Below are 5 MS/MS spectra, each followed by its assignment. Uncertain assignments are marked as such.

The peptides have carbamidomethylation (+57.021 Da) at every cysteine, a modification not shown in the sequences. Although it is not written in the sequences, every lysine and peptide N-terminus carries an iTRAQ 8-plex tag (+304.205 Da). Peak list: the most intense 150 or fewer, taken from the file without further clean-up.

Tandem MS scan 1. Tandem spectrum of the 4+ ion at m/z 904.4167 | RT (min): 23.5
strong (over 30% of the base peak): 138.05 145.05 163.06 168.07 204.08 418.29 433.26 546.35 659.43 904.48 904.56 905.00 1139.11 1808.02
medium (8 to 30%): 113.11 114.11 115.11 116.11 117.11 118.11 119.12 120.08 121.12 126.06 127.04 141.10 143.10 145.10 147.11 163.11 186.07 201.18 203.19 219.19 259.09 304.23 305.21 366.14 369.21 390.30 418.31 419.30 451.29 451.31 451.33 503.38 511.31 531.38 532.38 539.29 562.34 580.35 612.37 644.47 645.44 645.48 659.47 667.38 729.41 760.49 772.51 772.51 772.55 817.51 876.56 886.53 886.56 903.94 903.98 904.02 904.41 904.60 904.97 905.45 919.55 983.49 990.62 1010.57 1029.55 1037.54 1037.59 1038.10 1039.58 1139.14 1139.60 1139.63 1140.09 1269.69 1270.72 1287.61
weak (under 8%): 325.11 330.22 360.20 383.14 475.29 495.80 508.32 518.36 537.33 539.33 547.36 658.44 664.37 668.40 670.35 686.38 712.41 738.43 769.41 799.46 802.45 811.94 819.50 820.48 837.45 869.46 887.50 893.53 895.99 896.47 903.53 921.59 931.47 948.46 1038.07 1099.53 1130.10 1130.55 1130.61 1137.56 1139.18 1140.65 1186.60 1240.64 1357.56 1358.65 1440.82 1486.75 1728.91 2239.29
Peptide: unidentified

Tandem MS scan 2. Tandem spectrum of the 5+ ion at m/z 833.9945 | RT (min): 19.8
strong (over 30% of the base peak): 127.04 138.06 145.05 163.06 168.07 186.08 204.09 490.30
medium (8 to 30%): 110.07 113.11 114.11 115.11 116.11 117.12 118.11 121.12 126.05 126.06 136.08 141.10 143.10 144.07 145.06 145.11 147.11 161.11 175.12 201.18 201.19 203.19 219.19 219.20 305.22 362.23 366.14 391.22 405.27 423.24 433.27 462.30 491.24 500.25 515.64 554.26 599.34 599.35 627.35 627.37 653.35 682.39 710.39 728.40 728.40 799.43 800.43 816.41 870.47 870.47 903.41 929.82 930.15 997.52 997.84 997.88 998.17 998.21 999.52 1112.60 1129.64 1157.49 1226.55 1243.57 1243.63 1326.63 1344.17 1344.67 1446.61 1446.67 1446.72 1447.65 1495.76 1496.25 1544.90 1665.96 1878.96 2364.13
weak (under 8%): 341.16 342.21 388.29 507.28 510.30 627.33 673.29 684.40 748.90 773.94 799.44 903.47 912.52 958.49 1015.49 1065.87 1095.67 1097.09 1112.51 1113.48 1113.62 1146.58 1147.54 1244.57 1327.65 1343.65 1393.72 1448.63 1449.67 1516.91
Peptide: GAGHTAAELKPN(HexNAc2Hex6)ESYVMFTR
Estimated confidence: 90%
Lower-ranked matches: none
Modifications: an N-glycan of composition HexNAc2Hex6 on N12
Explained peaks: y1 (175.12); y3 (423.24); y5 (653.35); y6 (816.41); y10 (1243.57); b1 (362.23); b2 (433.27); b3 (490.30); b4 (627.35); b5 (728.40); b6 (799.44); b7 (870.47); b8 (999.52); b8^2+ (500.25); b9 (1112.60); b10 (1544.90); b10^3+ (515.64); y10-NH3 (1226.55); b5-H2O (710.39); b6-H2O^2+ (391.22); a2 (405.27); a3 (462.30); a10 (1516.91); HexNAc fragment oxonium (138.06); HexNAc fragment oxonium (144.07); HexNAc-2H2O oxonium (168.07); HexNAc-H2O oxonium (186.08); HexNAc oxonium (204.09); HexHexNAc oxonium (366.14); Y0^3+ (929.82); Y1^3+ (997.52); Y1^2+ (1495.76); immonium H (110.07); reporter ion (113.11); reporter ion (114.11); reporter ion (115.11); reporter ion (116.11); reporter ion (117.12); reporter ion (118.11); Y0^3+ 13C (930.15); y10 13C (1244.57); Y1^2+ 13C (1496.25)

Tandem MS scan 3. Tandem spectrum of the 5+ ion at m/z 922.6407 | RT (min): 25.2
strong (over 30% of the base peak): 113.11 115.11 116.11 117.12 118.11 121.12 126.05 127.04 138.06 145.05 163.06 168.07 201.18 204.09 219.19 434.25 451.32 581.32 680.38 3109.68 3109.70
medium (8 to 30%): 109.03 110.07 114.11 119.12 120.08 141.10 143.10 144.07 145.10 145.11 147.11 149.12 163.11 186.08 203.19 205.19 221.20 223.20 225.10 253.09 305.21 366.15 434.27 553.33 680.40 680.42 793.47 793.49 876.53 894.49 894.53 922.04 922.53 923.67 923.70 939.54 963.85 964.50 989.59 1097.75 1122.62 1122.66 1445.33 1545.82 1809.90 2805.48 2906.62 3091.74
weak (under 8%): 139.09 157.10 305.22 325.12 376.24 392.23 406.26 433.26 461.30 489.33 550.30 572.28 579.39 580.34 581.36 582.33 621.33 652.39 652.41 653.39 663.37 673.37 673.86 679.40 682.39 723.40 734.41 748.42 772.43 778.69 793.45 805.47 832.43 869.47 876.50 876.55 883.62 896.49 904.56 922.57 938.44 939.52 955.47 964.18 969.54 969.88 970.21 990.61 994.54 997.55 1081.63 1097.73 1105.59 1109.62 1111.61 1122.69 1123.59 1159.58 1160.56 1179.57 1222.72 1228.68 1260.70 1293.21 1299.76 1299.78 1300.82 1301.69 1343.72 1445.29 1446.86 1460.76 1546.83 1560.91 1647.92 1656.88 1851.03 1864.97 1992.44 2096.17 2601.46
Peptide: EFVLTLDHSNFSDTIKK, glycosylated (about 1703 Da of glycan, composition uncertain)
Estimated confidence: 90%
Lower-ranked matches: none
Explained peaks: y1 (451.32); y2 (883.62); y4 (1097.75); y7 (1446.86); y9 (1647.92); b1 (434.25); b2 (581.32); b3 (680.40); b4 (793.47); b5 (894.53); b7 (1122.62); b9^2+ (673.86); b10 (1460.76); b13 (1809.90); b16^2+ (1228.68); b5-H2O (876.53); b6-H2O (989.59); b8-H2O^2+ (621.33); a2 (553.33); a3 (652.39); HexNAc fragment oxonium (138.06); HexNAc fragment oxonium (144.07); HexNAc-2H2O oxonium (168.07); HexNAc-H2O oxonium (186.08); HexNAc oxonium (204.09); Y2^5+ (663.37); Y3^4+ (869.47); Y2^2+ (1656.88); Y0 (2906.62); Y1 (3109.70); DH internal (253.09); immonium H (110.07); reporter ion (113.11); reporter ion (114.11); reporter ion (115.11); reporter ion (116.11); reporter ion (117.12); reporter ion (118.11); reporter ion (119.12); reporter ion (121.12)

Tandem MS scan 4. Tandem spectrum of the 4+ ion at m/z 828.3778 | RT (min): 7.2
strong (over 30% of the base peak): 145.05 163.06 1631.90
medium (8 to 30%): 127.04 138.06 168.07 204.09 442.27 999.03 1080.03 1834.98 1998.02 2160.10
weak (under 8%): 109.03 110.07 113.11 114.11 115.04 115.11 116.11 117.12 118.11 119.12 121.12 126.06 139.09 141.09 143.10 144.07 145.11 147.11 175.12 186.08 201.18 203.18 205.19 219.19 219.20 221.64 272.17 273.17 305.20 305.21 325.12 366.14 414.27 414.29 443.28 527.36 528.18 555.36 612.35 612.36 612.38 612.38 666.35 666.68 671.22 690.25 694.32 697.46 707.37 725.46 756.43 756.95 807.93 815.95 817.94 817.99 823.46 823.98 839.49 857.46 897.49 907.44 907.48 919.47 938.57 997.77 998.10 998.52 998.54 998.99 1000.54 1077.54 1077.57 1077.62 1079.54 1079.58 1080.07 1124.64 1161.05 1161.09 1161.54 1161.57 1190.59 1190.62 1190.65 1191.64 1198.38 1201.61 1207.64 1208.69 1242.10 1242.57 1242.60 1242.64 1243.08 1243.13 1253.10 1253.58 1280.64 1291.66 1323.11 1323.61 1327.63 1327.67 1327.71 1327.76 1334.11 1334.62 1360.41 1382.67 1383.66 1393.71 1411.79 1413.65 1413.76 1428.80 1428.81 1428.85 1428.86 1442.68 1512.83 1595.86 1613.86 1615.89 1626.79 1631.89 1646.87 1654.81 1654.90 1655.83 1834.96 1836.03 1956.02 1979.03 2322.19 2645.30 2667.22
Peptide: HIGINVNTTR, glycosylated (about 1882 Da of glycan, composition uncertain)
Estimated confidence: 90%
Lower-ranked matches: none
Explained peaks: b1 (442.27); b2 (555.36); b5 (839.49); a1 (414.27); HexNAc fragment oxonium (138.06); HexNAc fragment oxonium (144.07); HexNAc-2H2O oxonium (168.07); HexNAc-H2O oxonium (186.08); HexNAc oxonium (204.09); HexHexNAc oxonium (366.14); Hex2HexNAc oxonium (528.18); Y3^3+ (666.35); Y3^2+ (999.03); Y4^2+ (1080.03); Y5^2+ (1161.09); Y0 (1428.81); Y1 (1631.90); Y2 (1834.98); immonium H (110.07); tag ion (305.21); reporter ion (113.11); reporter ion (114.11); reporter ion (115.11); reporter ion (116.11); reporter ion (117.12); reporter ion (118.11); reporter ion (119.12); reporter ion (121.12)

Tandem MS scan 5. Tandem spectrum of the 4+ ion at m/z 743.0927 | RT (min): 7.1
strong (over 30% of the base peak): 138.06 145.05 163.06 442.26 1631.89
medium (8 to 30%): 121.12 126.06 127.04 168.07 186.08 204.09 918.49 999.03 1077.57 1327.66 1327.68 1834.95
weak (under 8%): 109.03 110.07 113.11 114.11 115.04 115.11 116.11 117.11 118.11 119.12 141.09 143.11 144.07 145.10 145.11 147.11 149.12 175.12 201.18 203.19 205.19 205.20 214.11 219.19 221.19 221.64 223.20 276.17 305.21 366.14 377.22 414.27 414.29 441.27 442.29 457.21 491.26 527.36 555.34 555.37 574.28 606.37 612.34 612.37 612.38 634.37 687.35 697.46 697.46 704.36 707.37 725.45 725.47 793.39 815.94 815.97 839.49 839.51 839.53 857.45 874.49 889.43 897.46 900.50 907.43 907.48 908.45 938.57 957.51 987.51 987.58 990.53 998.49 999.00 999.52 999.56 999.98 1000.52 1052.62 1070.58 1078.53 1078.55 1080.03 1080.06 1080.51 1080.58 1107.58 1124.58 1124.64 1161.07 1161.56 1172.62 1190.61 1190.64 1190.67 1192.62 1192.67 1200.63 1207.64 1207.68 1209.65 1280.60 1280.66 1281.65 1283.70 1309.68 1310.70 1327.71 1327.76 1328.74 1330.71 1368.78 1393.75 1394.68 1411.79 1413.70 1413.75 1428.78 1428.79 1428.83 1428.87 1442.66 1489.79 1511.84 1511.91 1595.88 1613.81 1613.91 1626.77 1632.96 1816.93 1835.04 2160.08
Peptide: HIGINVN(HexNAc2Hex7)TTR
Estimated confidence: 90%
Lower-ranked matches: none
Modifications: an N-glycan of composition HexNAc2Hex7 on N7
Explained peaks: y1 (175.12); y2 (276.17); y8 (874.49); y9 (987.58); b1 (442.26); b2 (555.37); b3 (612.38); b4 (725.47); b5 (839.51); b7 (1052.62); y6-NH3 (687.35); y8-NH3 (857.45); a1 (414.27); a2 (527.36); HexNAc fragment oxonium (138.06); HexNAc fragment oxonium (144.07); HexNAc-2H2O oxonium (168.07); HexNAc-H2O oxonium (186.08); HexNAc oxonium (204.09); HexHexNAc oxonium (366.14); Y3^2+ (999.03); Y4^2+ (1080.06); Y0 (1428.83); Y1 (1631.89); Y2 (1834.95); immonium H (110.07); reporter ion (113.11); reporter ion (114.11); reporter ion (115.11); reporter ion (116.11); reporter ion (117.11); reporter ion (118.11); reporter ion (119.12)

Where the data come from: organism=Arachis hypogaea. The digesting enzyme was trypsin. Measurements were performed with TripleTOF 5600 as the instrument.